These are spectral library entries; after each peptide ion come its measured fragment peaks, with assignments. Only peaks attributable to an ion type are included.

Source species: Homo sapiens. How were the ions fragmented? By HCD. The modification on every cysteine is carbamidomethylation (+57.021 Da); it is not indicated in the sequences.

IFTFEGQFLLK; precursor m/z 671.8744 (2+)
101.071[234](Q immonium) 102.055[122](E immonium) 120.081[999](F immonium) 129.102[169](y(1)-H2O) 130.086[80](y(1)-NH3) 147.113[220](y(1))
221.128[320](internal FT-CO) 231.113[97](internal FT-H2O) 233.165[983](a(2)) 249.123[199](internal FT) 260.196[141](y(2)) 261.159[441](b(2))
277.118[65](internal FE) 333.156[59](internal GQF) 344.196[112](b(3)-H2O) 362.208[104](b(3)) 373.280[78](y(3)) 446.238[59](internal GQFL)
520.350[103](y(4)) 606.327[94](y(10)-H2O^2) 606.818[75](y(10)-NH3^2) 705.427[349](y(6)) 805.381[56](b(7)-H2O) 834.471[407](y(7))
981.539[328](y(8)) 1082.589[572](y(9)) 1229.647[103](y(10))
Certainty: firm

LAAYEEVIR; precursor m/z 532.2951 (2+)
136.076[264](Y immonium) 157.134[619](a(2)) 158.093[22](y(1)-NH3) 175.120[210](y(1)) 185.129[694](b(2)) 207.114[239](internal AY-CO)
235.109[75](internal AY) 241.083[28](internal EE-H2O) 256.167[156](b(3)) 259.094[41](internal EE) 265.120[42](internal YE-CO) 271.177[61](y(2)-NH3)
288.204[65](y(2)) 293.115[66](internal YE) 340.150[23](internal EEV-H2O) 358.163[34](internal EEV) 364.151[20](internal AYE) 370.246[22](y(3)-NH3)
387.273[182](y(3)) 404.716[27](y(6)^2) 422.158[46](internal YEE) 493.192[39](internal AYEE) 498.304[34](y(4)-H2O) 516.317[411](y(4))
521.227[24](internal YEEV) 627.349[95](y(5)-H2O) 645.360[638](y(5)) 808.421[618](y(6)) 862.437[20](y(7)-NH3) 879.461[999](y(7))
950.498[359](y(8))
Certainty: firm

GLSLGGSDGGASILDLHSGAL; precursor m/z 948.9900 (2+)
110.072[135](H immonium) 143.118[250](a(2)) 171.113[358](b(2)) 173.129[246](internal LS-CO) 201.124[163](internal LS) 228.135[98](internal LGG)
240.135[559](b(3)-H2O) 251.150[105](internal LH) 258.146[902](b(3)) 315.167[190](internal SLGG) 317.110[118](internal GGSD) 353.220[311](b(4)-H2O)
400.258[147](a(5)) 410.240[93](b(5)-H2O) 428.252[101](b(5)) 466.243[160](y(5)-H2O) 484.252[654](y(5)) 554.294[108](b(7)-H2O)
597.339[575](y(6)) 687.333[120](b(8)) 694.357[140](y(7)-H2O) 712.366[623](y(7)) 726.346[94](b(9)-H2O) 754.874[93](y(17)-H2O^2)
763.883[124](y(17)^2) 807.438[129](y(8)-H2O) 820.419[225](y(18)^2) 825.450[761](y(8)) 854.406[97](b(11)-H2O) 863.939[149](y(19)^2)
872.415[93](b(11)) 938.540[240](y(9)) 939.982[146](precursor-H2O^2) 1025.568[688](y(10)) 1096.601[261](y(11)) 1153.627[286](y(12))
1210.651[678](y(13)) 1325.673[464](y(14)) 1412.706[371](y(15)) 1451.711[95](y(16)-H2O) 1469.729[448](y(16)) 1508.730[162](y(17)-H2O)
1526.751[999](y(17))
Certainty: firm

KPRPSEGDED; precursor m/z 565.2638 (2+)
116.035[29](y(1)-H2O) 134.046[250](y(1)) 173.057[37](internal GD) 217.084[58](internal SE) 226.157[86](b(2)) 245.079[619](y(2)-H2O)
254.163[108](internal PR) 263.089[115](y(2)) 284.090[28](internal EGD-H2O) 302.101[45](internal EGD) 348.198[61](b(6)^2) 360.107[26](y(3)-H2O)
364.247[73](b(3)-H2O) 376.709[46](b(7)^2) 378.117[32](y(3)) 382.258[158](b(3)) 425.218[89](b(8)-H2O^2) 425.710[388](b(8)-NH3^2)
434.223[855](b(8)^2) 435.138[29](y(4)) 486.188[61](internal PSEGD) 489.739[116](b(9)-H2O^2) 490.235[219](b(9)-NH3^2) 492.212[40](y(9)-H2O^2)
498.745[940](b(9)^2) 501.216[96](y(9)^2) 548.335[42](b(5)-H2O) 556.259[491](precursor-H2O^2) 556.754[755](precursor-NH3^2) 567.291[29](internal PRPSE)
615.230[28](internal PSEGDE) 624.312[29](internal PRPSEG) 678.367[40](b(6)-NH3) 695.390[212](b(6)) 735.384[34](b(7)-NH3) 748.271[161](y(7))
752.411[166](b(7)) 849.424[45](b(8)-H2O) 850.409[165](b(8)-NH3) 867.438[747](b(8)) 904.368[171](y(8)) 968.488[42](a(9))
983.413[193](y(9)-H2O) 996.484[219](b(9)) 1001.425[999](y(9))
Certainty: firm